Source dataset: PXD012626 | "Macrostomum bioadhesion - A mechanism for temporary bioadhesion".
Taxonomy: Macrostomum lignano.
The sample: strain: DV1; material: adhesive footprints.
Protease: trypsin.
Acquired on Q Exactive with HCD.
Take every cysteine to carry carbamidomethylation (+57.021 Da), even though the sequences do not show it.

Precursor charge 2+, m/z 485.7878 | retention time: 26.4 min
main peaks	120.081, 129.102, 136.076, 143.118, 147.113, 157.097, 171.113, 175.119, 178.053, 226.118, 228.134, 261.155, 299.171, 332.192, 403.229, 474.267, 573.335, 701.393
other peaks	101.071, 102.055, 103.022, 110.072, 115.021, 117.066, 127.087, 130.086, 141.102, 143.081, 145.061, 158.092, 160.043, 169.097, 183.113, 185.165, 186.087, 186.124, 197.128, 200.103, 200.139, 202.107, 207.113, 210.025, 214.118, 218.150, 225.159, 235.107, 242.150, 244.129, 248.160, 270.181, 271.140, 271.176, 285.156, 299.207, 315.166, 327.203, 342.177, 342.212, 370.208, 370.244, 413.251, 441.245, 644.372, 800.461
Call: GLVGAVAAANK, probability 99%
Chemical formula: C42H75N13O13
Monoisotopic mass: 969.5607 Da
Mass error: +0.3 ppm
Intensity explained: 62%
Cleavages seen: 9 of 10
Measured neutral mass: 969.561 Da
Order not fixed by the main ion series: G1-L2
Explained peaks: 129.102 y1-H2O+, 130.086 y1-NH3+, 143.081 internal AA, 143.118 a2+, 147.113 y1+, 157.097 internal VG, 158.092 internal AN-CO, 171.113 b2+, 186.087 internal AN, 214.118 internal AAA, 228.134 internal VGA, 242.150 internal AVA, 244.129 y2-NH3+, 261.155 y2+, 270.181 b3+, 299.171 internal GAVA, 299.207 a4+, 315.166 y3-NH3+, 327.203 b4+, 332.192 y3+, 403.229 y4+, 474.267 y5+, 573.335 y6+, 644.372 y7+, 701.393 y8+, 800.461 y9+